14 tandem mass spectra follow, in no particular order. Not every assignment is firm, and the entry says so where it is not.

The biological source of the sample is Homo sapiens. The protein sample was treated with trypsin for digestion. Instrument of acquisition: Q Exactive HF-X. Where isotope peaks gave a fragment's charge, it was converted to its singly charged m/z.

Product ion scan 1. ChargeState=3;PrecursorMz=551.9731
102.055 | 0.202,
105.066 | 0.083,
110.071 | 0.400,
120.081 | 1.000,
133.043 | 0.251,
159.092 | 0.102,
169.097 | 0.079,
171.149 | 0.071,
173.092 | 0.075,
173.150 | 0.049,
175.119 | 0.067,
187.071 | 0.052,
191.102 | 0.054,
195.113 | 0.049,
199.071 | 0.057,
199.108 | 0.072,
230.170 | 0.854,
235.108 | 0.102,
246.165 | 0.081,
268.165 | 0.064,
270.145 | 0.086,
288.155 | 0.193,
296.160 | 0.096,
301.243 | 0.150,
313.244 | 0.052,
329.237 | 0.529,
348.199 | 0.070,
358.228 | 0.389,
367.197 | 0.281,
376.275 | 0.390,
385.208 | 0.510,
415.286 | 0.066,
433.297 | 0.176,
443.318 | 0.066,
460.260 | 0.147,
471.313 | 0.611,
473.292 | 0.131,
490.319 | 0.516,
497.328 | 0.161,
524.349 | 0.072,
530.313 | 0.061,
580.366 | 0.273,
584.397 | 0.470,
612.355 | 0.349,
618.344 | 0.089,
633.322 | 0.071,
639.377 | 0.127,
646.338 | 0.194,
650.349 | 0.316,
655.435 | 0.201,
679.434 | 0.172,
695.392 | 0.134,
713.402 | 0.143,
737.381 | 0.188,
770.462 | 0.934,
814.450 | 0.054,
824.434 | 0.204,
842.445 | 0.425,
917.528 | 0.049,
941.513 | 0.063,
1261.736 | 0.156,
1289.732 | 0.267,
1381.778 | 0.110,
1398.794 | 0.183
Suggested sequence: [+229.1629]-QLLADFSC[+57.0215]NK[+229.1629] - confident, 99%
Peak assignments: F immonium at 120.081 | C(cam) immonium at 133.043 | whole tag at 230.170 | b1 at 358.228 | y1 at 376.275 | a2 at 443.318 | b2 at 471.313 | y2-NH3 at 473.292 | y2 at 490.319 | b3 at 584.397 | y3-NH3 at 633.322 | y3 at 650.349 | b4 at 655.435 | y4 at 737.381 | b5 at 770.462 | b6 at 917.528

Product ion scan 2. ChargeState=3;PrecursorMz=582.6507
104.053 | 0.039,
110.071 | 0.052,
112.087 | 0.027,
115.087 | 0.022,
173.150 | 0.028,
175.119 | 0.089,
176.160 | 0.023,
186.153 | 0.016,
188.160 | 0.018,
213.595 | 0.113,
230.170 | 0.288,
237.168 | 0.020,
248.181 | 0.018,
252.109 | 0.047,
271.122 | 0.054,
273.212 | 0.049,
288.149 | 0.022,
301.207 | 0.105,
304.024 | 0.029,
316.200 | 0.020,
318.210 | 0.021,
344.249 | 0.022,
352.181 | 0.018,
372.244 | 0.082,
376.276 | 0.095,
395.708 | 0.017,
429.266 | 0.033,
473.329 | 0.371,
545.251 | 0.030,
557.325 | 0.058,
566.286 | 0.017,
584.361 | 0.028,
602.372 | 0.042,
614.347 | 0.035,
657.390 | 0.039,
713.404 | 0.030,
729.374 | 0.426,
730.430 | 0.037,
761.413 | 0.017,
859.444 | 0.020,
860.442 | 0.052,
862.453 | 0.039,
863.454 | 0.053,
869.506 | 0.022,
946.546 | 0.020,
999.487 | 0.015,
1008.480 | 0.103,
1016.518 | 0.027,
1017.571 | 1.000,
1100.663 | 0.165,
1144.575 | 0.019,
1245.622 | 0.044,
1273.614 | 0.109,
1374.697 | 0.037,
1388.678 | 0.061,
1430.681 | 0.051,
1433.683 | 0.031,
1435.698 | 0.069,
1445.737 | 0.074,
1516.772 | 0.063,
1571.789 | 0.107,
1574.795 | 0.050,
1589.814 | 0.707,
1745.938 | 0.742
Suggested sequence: [+229.1629]-AAGQGDMRQEPK[+229.1629] - confident, 99%
Peak assignments: M immonium at 104.053 | R-NH3 immonium at 112.087 | whole tag at 230.170 | y2(2+) at 237.168 | a1 at 273.212 | int MR at 288.149 | b1 at 301.207 | a2 at 344.249 | b2 at 372.244 | y1 at 376.276 | b3 at 429.266 | y2 at 473.329 | int MRQE at 545.251 | b4 at 557.325 | y3-H2O at 584.361 | y3 at 602.372 | b5 at 614.347 | y4-NH3 at 713.404 | b6 at 729.374 | y4 at 730.430 | y5-NH3 at 869.506 | b8-NH3 at 999.487 | b8 at 1016.518 | y6 at 1017.571 | b9 at 1144.575 | a10 at 1245.622 | b10 at 1273.614 | y10 at 1374.697 | y11 at 1445.737 | p at 1745.938

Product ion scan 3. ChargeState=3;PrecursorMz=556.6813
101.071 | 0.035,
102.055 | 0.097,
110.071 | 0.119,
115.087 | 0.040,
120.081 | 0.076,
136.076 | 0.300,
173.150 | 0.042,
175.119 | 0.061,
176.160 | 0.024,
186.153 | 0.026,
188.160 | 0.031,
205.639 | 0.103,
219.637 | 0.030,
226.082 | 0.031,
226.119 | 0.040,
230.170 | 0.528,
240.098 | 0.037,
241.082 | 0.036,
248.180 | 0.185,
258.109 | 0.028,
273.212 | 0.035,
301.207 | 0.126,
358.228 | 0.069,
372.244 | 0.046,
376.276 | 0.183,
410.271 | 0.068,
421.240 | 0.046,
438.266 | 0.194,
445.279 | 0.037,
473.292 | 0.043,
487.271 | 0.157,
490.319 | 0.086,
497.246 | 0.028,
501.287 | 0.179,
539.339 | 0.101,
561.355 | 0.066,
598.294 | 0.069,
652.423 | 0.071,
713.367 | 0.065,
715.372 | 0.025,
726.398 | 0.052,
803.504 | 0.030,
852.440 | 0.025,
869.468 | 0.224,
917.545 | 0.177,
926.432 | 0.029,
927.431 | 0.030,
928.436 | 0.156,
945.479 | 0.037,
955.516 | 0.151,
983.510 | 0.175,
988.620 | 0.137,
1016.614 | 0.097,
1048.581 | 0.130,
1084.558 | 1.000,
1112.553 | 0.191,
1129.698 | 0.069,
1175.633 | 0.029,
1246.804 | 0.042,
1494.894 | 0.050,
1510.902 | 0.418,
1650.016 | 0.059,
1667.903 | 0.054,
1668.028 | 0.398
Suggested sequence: [+229.1629]-SK[+229.1629]ENVLYK[+229.1629] - fairly confident, 90%
Peak assignments: E immonium at 102.055 | Y immonium at 136.076 | whole tag at 230.170 | y1 at 376.276 | y2 at 539.339 | y3 at 652.423 | b3 at 803.504 | b4 at 917.545 | a5 at 988.620 | b5 at 1016.614 | b6 at 1129.698 | p at 1668.028

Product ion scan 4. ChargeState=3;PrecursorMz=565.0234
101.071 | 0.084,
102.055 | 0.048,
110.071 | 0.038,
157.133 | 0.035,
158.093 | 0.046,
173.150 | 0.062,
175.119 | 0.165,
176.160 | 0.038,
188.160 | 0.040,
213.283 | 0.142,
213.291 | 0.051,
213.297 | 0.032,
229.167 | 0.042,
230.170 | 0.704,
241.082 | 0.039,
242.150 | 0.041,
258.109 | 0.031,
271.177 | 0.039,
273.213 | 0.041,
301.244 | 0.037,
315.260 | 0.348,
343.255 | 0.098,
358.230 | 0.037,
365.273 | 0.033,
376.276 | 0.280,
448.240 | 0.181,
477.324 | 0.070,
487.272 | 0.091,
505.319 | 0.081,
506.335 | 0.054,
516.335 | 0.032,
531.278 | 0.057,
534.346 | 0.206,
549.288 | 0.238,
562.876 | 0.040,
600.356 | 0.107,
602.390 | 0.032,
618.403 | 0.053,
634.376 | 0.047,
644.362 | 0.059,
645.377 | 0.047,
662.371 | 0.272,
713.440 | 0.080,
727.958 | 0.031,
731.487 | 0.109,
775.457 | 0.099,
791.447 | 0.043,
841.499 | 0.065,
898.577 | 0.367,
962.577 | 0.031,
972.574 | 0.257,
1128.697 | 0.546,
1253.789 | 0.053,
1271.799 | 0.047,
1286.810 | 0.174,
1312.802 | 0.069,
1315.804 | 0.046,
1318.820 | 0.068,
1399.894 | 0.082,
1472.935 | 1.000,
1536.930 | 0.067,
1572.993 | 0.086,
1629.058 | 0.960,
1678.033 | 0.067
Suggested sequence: [+229.1629]-IM[+15.9949]K[+229.1629]DILEK[+229.1629] - fairly confident, 90%
Peak assignments: E immonium at 102.055 | whole tag at 230.170 | a1 at 315.260 | b1 at 343.255 | y1 at 376.276 | y2 at 505.319 | y6(2+) at 602.390 | y3 at 618.403 | y4 at 731.487 | b4-CH4SO at 898.577 | b4 at 962.577 | b7-CH4SO at 1253.789 | y7-CH4SO at 1286.810

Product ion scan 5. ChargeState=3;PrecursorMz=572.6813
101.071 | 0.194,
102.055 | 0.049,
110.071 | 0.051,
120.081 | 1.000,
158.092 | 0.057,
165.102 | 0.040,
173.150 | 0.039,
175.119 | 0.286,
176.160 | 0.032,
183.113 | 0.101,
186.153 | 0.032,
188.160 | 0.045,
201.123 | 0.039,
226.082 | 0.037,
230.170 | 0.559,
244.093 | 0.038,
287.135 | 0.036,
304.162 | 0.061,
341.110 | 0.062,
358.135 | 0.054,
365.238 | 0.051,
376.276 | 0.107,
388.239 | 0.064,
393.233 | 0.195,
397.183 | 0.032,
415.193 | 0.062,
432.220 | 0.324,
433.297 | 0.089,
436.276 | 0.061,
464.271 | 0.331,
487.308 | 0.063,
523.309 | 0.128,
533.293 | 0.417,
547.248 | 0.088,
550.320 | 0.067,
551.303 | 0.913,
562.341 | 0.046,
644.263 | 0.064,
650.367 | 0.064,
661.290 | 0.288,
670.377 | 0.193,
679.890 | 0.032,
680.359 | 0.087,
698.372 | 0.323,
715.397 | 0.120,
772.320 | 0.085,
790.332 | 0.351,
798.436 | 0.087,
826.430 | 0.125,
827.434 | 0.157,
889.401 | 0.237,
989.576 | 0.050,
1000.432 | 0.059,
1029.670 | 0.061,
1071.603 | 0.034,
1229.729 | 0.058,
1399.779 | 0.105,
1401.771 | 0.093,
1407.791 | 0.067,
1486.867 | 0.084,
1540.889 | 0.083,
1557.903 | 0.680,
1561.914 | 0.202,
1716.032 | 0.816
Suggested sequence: [+229.1629]-GTVYFK[+229.1629]EGK[+229.1629] - fairly confident, 90%
Peak assignments: E immonium at 102.055 | F immonium at 120.081 | whole tag at 230.170 | y1 at 376.276 | b2 at 388.239 | y2 at 433.297 | b3 at 487.308 | y3 at 562.341 | b4 at 650.367 | y6 at 1229.729 | p at 1716.032

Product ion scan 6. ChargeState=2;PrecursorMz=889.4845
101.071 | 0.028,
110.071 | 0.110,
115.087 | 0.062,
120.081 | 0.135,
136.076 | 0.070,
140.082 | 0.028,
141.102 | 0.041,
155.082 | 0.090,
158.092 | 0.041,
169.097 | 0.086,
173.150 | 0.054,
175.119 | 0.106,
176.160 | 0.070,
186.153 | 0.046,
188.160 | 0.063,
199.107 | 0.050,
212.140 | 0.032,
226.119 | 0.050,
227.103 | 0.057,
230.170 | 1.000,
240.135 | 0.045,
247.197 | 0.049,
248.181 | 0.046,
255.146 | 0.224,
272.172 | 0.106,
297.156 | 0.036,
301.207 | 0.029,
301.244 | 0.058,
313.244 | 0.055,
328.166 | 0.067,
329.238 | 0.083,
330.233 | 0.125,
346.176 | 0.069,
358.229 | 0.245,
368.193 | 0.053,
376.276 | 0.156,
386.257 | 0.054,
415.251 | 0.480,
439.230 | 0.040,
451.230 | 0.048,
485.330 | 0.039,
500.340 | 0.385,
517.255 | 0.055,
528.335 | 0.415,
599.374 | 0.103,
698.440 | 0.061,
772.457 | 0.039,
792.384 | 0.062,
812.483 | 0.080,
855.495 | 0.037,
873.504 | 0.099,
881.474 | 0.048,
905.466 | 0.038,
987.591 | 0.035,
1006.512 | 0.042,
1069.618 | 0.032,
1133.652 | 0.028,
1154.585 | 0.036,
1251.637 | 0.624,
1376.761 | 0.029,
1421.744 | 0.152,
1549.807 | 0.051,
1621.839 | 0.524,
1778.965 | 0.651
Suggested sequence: [+229.1629]-QGLPFTIFQGGMPR - confident, 99%
Peak assignments: Q immonium at 101.071 | F immonium at 120.081 | y1-NH3 at 158.092 | y1 at 175.119 | whole tag at 230.170 | y2-NH3 at 255.146 | y2 at 272.172 | int PFT-H2O at 328.166 | a1 at 330.233 | int PFT at 346.176 | b1 at 358.229 | b2 at 415.251 | a3 at 500.340 | y5 at 517.255 | b3 at 528.335 | b5 at 772.457 | y7 at 792.384 | b6-H2O at 855.495 | b6 at 873.504 | y8 at 905.466 | y9 at 1006.512 | b8 at 1133.652

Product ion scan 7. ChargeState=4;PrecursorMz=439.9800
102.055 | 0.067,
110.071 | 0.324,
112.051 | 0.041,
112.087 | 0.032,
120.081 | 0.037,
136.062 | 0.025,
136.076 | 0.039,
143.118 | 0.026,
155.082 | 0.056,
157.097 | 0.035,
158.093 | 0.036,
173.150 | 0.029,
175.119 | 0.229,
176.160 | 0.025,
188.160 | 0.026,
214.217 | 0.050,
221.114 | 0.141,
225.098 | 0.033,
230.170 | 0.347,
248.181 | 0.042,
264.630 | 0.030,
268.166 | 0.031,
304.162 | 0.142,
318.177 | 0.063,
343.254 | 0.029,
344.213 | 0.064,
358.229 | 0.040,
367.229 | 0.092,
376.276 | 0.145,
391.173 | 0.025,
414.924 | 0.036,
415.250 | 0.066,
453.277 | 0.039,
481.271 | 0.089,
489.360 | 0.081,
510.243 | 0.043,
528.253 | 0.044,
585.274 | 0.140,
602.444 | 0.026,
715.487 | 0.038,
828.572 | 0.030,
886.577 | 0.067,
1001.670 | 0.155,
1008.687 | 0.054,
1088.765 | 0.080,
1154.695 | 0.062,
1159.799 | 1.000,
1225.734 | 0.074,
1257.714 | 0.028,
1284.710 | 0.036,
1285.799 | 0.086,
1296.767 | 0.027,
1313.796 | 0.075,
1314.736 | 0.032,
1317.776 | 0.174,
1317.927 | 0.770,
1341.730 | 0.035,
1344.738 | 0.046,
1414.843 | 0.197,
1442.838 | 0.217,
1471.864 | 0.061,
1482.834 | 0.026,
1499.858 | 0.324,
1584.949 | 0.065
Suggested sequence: [+229.1629]-HLAPSPATYDHYR - tentative, 60%
Peak assignments: H immonium at 110.071 | R-NH3 immonium at 112.087 | Y immonium at 136.076 | y1-NH3 at 158.093 | y1 at 175.119 | whole tag at 230.170 | b1 at 367.229

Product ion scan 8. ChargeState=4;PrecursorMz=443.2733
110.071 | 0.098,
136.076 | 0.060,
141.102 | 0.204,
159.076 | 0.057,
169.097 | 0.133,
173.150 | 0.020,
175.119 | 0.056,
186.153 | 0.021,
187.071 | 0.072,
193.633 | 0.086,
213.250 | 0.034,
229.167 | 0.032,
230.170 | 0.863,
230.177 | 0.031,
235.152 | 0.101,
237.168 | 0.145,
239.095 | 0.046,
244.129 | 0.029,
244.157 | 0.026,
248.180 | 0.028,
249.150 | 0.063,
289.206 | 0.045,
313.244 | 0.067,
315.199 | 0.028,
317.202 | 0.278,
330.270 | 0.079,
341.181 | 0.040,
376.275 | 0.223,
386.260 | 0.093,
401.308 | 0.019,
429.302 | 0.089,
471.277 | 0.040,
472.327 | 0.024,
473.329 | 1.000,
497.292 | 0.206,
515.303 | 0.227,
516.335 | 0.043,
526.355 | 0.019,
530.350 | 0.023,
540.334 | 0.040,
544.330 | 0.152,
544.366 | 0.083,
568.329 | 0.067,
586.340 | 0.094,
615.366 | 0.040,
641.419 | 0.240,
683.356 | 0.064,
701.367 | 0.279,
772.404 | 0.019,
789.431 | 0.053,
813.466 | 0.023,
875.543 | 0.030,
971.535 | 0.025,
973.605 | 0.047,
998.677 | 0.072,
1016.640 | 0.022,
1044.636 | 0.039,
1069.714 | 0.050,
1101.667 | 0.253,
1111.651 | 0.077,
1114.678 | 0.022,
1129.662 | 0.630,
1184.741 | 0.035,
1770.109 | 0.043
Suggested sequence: [+229.1629]-SPTADAK[+229.1629]PAPK[+229.1629] - confident, 99%
Peak assignments: int PA-CO at 141.102 | int AD-CO at 159.076 | int PA at 169.097 | int AD at 187.071 | whole tag at 230.170 | y2(2+) at 237.168 | a1 at 289.206 | b1 at 317.202 | y1 at 376.275 | a2 at 386.260 | int AK[+229.1629]-CO at 401.308 | int AK[+229.1629] at 429.302 | y2 at 473.329 | b3-H2O at 497.292 | b3 at 515.303 | y3-H2O at 526.355 | int DAK[+229.1629] at 544.330 | y3 at 544.366 | b4-H2O at 568.329 | b4 at 586.340 | int ADAK[+229.1629] at 615.366 | y4 at 641.419 | b5-H2O at 683.356 | b5 at 701.367 | b6 at 772.404 | int PTADAK[+229.1629] at 813.466 | y5 at 998.677 | y6 at 1069.714 | a7 at 1101.667 | b7-H2O at 1111.651 | b7 at 1129.662 | y7 at 1184.741

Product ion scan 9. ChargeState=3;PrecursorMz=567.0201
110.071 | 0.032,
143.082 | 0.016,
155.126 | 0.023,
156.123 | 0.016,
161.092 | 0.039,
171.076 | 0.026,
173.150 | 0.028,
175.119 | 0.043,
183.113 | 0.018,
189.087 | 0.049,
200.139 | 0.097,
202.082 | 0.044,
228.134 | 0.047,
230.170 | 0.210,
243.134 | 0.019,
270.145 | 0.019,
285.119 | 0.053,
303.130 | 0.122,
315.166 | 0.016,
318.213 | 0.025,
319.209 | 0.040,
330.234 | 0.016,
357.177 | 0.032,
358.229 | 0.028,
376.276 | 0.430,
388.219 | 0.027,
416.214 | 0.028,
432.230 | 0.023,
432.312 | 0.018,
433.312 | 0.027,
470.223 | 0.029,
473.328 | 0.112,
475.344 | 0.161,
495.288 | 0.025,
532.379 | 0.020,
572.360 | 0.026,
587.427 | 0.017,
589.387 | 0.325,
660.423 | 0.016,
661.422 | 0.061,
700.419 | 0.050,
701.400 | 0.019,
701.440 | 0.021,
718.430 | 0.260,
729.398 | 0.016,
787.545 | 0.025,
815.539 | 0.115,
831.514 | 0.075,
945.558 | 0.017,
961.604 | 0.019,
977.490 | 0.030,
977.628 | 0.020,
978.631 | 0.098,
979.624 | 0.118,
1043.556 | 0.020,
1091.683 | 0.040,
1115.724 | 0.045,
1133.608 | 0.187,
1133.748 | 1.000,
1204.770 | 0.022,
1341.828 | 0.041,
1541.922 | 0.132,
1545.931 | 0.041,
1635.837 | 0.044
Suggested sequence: [+229.1629]-QHIAEK[+229.1629]TGK[+229.1629] - fairly confident, 90%
Peak assignments: H immonium at 110.071 | whole tag at 230.170 | a1 at 330.234 | b1 at 358.229 | y1 at 376.276 | b2 at 495.288 | y6 at 1091.683 | y7 at 1204.770 | y8 at 1341.828

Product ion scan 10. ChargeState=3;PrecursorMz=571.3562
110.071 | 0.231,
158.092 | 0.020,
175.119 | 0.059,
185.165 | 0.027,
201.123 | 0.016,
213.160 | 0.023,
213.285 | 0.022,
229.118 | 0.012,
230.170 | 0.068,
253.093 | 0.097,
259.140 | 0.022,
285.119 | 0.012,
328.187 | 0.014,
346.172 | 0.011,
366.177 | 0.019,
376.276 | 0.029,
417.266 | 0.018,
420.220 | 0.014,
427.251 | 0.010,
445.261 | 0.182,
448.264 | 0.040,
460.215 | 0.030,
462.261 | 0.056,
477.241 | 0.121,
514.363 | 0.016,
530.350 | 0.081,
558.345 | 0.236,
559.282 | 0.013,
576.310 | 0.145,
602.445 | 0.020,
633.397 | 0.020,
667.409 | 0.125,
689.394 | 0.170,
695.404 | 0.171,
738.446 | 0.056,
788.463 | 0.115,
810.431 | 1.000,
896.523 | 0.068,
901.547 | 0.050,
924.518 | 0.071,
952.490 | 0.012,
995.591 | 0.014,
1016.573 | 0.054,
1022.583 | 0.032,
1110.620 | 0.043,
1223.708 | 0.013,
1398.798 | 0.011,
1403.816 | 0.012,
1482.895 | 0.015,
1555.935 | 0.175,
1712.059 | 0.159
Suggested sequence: [+229.1629]-TSYGK[+229.1629]DLIK[+229.1629] - fairly confident, 90%
Peak assignments: whole tag at 230.170 | y1 at 376.276 | y3 at 602.445 | b5 at 995.591 | b6 at 1110.620 | b7 at 1223.708 | p at 1712.059

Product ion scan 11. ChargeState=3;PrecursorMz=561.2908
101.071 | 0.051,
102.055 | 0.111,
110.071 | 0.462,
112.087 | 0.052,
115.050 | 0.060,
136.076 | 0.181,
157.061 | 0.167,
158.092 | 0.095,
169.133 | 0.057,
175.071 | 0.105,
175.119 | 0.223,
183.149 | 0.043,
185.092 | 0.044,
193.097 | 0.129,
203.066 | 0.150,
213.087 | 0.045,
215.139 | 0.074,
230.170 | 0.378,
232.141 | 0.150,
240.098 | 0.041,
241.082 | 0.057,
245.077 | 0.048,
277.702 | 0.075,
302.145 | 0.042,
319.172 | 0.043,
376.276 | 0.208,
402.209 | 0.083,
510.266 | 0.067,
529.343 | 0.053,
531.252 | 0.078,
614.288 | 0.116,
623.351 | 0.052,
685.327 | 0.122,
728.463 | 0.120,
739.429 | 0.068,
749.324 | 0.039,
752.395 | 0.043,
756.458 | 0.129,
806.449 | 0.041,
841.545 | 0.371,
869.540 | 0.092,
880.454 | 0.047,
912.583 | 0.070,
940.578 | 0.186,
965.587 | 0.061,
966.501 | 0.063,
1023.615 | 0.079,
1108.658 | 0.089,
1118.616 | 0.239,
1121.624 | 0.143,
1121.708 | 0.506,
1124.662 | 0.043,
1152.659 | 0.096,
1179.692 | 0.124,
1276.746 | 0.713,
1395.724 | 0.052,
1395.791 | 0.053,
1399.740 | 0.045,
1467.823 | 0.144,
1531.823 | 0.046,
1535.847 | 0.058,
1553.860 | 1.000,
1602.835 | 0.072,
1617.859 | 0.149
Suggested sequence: [+229.1629]-RPVSSIAM[+15.9949]EM[+15.9949]SGR - fairly confident, 90%
Peak assignments: E immonium at 102.055 | R-NH3 immonium at 112.087 | y1-NH3 at 158.092 | y1 at 175.119 | whole tag at 230.170 | y2 at 232.141 | y3-NH3 at 302.145 | y3 at 319.172 | y4-CH4SO at 402.209 | y5-CH4SO at 531.252 | a5 at 728.463 | b5-NH3 at 739.429 | y7-CH4SO at 749.324 | b5 at 756.458 | a6 at 841.545 | b6 at 869.540 | a7 at 912.583 | b7 at 940.578 | b8-CH4SO at 1023.615 | b9-CH4SO at 1152.659

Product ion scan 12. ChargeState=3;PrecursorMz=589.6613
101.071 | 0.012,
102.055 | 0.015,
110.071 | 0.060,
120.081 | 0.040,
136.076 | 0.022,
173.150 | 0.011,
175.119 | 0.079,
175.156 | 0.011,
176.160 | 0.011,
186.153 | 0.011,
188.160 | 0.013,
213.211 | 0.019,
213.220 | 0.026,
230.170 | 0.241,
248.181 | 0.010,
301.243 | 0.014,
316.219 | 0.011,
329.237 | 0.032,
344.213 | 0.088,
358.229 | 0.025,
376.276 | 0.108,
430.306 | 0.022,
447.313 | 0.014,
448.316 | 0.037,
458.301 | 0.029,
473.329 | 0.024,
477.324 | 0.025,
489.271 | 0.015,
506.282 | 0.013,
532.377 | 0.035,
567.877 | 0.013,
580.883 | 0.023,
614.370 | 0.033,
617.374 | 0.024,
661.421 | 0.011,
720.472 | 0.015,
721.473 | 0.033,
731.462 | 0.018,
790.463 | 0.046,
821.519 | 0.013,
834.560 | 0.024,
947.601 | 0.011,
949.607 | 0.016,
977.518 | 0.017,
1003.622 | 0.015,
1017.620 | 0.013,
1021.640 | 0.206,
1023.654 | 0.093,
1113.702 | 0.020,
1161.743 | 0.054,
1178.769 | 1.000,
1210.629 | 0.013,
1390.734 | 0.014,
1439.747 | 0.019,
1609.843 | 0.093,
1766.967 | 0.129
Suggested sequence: [+229.1629]-VVEGFTDEEK[+229.1629]R - fairly confident, 90%
Peak assignments: E immonium at 102.055 | F immonium at 120.081 | y1 at 175.119 | whole tag at 230.170 | a1 at 301.243 | b1 at 329.237 | y2 at 532.377 | b4 at 614.370 | y3 at 661.421 | y4 at 790.463 | b7 at 977.518 | y8 at 1210.629 | p at 1766.967

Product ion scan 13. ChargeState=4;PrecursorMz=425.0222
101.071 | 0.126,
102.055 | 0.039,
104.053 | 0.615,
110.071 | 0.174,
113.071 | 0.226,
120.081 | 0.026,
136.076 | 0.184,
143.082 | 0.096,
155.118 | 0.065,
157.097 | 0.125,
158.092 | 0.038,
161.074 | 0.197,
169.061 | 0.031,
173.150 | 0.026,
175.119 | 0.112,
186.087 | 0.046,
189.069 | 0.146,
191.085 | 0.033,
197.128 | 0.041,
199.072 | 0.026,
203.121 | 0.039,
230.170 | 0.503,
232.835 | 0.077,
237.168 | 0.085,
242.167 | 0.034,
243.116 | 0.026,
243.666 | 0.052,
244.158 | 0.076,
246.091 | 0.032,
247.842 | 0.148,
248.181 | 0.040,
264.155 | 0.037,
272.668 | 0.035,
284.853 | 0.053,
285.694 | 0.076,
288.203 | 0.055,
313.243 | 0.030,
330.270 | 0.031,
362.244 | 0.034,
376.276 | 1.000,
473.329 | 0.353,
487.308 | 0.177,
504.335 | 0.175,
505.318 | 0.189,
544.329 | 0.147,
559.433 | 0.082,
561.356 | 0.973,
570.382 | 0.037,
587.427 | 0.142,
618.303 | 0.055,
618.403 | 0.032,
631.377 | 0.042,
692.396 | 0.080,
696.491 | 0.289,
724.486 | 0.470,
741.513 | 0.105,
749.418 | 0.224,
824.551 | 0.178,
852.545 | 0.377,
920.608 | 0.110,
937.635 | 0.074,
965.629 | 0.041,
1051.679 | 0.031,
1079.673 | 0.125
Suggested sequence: [+229.1629]-K[+229.1629]HQINIEK[+229.1629] - confident, 99%
Peak assignments: Q immonium at 101.071 | E immonium at 102.055 | H immonium at 110.071 | whole tag at 230.170 | b2(3+) at 242.167 | y2-H2O(2+) at 244.158 | b3(3+) at 284.853 | y1 at 376.276 | y2-H2O at 487.308 | y2 at 505.318 | a1 at 559.433 | b1 at 587.427 | y3 at 618.403 | a2 at 696.491 | b2 at 724.486 | a3 at 824.551 | b3 at 852.545 | a4 at 937.635 | b4 at 965.629 | a5 at 1051.679 | b5 at 1079.673

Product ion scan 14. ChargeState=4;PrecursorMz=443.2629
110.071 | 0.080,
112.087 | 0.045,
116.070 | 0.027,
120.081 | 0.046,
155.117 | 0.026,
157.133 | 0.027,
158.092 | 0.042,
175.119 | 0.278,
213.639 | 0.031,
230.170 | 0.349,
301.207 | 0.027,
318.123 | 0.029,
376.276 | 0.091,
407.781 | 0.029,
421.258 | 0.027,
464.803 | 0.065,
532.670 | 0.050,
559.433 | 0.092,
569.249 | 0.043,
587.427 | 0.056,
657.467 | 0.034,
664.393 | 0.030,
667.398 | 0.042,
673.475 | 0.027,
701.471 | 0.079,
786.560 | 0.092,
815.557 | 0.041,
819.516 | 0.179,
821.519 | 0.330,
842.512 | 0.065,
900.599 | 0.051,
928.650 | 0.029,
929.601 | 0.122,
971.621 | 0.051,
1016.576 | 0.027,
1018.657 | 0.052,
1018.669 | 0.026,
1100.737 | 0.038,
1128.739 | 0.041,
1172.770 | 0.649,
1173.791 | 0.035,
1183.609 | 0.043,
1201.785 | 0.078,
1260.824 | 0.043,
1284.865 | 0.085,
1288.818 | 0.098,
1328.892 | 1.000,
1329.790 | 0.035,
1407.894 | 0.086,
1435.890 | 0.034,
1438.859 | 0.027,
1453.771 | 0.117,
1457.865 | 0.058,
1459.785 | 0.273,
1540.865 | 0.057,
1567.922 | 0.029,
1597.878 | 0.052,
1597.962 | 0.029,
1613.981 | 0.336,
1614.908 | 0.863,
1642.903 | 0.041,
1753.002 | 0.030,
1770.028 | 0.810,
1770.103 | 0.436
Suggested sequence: [+229.1629]-K[+229.1629]K[+229.1629]QESFC[+57.0215]R - fairly confident, 90%
Peak assignments: R-NH3 immonium at 112.087 | F immonium at 120.081 | y1-NH3 at 158.092 | y1 at 175.119 | whole tag at 230.170 | y2-NH3 at 318.123 | a1 at 559.433 | y4 at 569.249 | b1 at 587.427 | a4 at 1173.791 | y7 at 1183.609 | b4 at 1201.785 | a5 at 1260.824 | b5 at 1288.818 | a6 at 1407.894 | b6 at 1435.890 | p at 1770.028